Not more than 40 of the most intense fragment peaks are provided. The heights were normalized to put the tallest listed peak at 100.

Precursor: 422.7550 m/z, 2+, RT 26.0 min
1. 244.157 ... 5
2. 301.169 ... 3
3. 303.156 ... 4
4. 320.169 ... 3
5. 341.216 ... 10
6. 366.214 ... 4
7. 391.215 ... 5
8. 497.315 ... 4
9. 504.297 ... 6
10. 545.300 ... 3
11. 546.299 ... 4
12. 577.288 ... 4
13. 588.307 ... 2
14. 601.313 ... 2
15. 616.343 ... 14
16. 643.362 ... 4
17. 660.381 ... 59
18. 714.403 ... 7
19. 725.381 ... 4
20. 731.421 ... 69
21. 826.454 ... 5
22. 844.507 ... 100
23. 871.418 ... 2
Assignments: 341.216 is y3 +PPK, 497.315 is y4 +R, 660.381 is y5 +Y, 731.421 is y6 +A, 366.214 is y6 2+, 504.297 is b4, 643.362 is y5-NH3, 714.403 is y6-NH3, 844.507 is precursor, 320.169 is int(YR)
Candidate: IAYRPPK
Reliability: 98%
Alternatives: none close
Molecular formula: C40H65N11O9 | Precursor error: -1.4 ppm | Intensity explained: 83% | Bond coverage: 4 of 6

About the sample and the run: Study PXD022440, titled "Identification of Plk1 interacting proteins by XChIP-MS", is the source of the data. Sample species: Xenopus laevis. Digestion was done with trypsin. The instrument used was TripleTOF 4600.